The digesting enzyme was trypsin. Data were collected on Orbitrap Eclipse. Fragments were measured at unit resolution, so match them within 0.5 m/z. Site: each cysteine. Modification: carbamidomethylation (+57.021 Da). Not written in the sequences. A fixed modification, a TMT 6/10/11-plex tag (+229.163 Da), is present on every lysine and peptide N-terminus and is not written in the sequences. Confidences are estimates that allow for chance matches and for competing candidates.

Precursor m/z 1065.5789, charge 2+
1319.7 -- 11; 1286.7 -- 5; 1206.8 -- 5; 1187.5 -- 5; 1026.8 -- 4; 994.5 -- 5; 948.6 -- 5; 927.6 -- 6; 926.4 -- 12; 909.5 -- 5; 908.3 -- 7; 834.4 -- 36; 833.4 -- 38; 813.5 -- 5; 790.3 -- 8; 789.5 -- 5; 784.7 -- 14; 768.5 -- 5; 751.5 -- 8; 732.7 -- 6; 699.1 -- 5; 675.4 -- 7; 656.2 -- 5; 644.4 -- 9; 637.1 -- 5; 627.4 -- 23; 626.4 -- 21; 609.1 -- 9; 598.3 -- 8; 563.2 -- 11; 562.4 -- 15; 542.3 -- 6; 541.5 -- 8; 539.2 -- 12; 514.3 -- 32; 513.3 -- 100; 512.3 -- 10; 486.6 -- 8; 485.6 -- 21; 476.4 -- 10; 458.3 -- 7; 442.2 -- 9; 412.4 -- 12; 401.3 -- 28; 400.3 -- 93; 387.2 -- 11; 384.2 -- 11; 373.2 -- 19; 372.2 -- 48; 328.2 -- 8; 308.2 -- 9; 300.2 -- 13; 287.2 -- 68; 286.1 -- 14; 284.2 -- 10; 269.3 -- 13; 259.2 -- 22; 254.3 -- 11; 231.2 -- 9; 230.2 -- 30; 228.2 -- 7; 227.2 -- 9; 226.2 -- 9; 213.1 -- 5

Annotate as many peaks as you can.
[(562.4, "y_5"), (675.4, "y_6"), (833.4, "y_8"), (287.2, "b_1"), (400.3, "b_2"), (513.3, "b_3"), (626.4, "b_4"), (926.4, "b_6"), (286.1, "y_2-NH3"), (387.2, "y_3-NH3"), (458.3, "y_4-NH3"), (1187.5, "y_11-NH3"), (259.2, "a_1"), (372.2, "a_2"), (401.3, "b_2 isotope"), (514.3, "b_3 isotope"), (927.6, "b_6 isotope")]

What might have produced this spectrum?
GLLLWNQQDGTLSATQR
Probability: 99%
Could also be: -

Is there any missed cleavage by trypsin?
No missed cleavages.

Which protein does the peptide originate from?
ER membrane protein complex subunit 10 (Emc10, Q3TAS6), residues 72 to 88.

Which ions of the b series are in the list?
b1, b2, b3, b4 and b6.